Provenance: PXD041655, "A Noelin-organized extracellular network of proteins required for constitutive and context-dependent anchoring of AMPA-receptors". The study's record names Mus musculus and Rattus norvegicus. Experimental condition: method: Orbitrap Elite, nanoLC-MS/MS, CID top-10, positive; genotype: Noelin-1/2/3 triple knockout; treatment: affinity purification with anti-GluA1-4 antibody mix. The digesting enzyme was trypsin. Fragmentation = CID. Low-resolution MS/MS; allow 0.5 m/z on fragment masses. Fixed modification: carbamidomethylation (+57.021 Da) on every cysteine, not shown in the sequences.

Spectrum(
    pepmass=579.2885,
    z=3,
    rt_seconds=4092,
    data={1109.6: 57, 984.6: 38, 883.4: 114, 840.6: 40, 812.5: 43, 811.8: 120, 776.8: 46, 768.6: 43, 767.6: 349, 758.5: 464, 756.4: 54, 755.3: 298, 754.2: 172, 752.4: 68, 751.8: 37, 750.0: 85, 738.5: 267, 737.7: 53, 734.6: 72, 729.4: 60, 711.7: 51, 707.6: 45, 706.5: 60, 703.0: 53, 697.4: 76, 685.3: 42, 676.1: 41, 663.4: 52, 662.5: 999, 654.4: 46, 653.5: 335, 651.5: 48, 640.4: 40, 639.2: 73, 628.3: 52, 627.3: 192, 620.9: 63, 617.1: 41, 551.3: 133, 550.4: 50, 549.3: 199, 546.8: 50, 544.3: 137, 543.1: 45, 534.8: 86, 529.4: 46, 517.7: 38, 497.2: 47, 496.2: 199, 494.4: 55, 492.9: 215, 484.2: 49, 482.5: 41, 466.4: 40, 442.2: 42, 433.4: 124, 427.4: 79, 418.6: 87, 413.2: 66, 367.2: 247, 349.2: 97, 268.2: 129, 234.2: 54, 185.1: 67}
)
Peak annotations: 185.1 -> b2+ | 234.2 -> y2+ | 349.2 -> y3+ | 413.2 -> b4+ | 433.4 -> y7-H2O++ | 442.2 -> y7++ | 492.9 -> y8++ | 496.2 -> y4+ | 497.2 -> y4+ isotope | 549.3 -> y9++ | 620.9 -> b11++ | 627.3 -> y5+ | 628.3 -> y5+ isotope | 653.5 -> y11-H2O++ | 662.5 -> y11++ | 685.3 -> b12-H2O++ | 751.8 -> b13++ | 752.4 -> b7+ | 755.3 -> y6+ | 756.4 -> y6+ isotope | 767.6 -> y13-H2O++ | 883.4 -> y7+ | 1109.6 -> b10+
Interpretation: ALT[+27.9949]VPELTQQMFDSK 0.70; else [+27.9949]-ALTVPELTQQMFDSK 0.15; else none of these 0.15